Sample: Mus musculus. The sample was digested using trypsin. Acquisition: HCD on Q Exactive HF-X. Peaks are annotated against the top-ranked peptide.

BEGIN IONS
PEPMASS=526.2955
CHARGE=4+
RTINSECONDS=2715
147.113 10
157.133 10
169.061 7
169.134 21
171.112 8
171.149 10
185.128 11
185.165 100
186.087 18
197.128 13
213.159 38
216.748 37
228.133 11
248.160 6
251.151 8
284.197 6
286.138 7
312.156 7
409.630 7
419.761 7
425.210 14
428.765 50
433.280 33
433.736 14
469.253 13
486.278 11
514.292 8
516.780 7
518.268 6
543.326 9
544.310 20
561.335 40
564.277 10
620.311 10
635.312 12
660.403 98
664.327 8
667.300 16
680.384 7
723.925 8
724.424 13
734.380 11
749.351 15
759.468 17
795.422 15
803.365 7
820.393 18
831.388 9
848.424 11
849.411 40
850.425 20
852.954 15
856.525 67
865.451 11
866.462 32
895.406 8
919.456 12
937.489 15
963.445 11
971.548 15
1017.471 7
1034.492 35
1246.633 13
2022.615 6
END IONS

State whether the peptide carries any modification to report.
No, nothing to report.

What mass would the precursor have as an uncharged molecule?
It is 2101.153 Da, since (m/z − 1.00728) × 4 gives that value.

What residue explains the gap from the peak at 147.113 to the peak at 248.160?
The separation is 101.047, consistent with threonine (T) at residue mass 101.048.

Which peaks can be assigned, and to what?
147.113	y1
248.160	y2
433.280	y4
561.335	y5
660.403	y6
759.468	y7
856.525	y8
428.765	y8^2
971.548	y9
486.278	y9^2
213.159	b2
284.197	b3
516.780	b10^2
1246.633	b12
543.326	y5-18
544.310	y5-17
419.761	y8-18^2
185.165	a2
169.134	int(PV-28)
171.112	int(VA)
186.087	int(AN)
197.128	int(PV)
228.133	int(VQ)
251.151	int(HL)
286.138	int(AVD)
312.156	int(VDP)
564.277	int(PSHLE)
635.312	int(PSHLEA)

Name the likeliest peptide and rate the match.
LVANPSHLEAVDPVVQGKTK, probability 99%

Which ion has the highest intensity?
The signal at m/z 185.165 is annotated a2: the first 2 residues (LV), charge 1+, minus CO.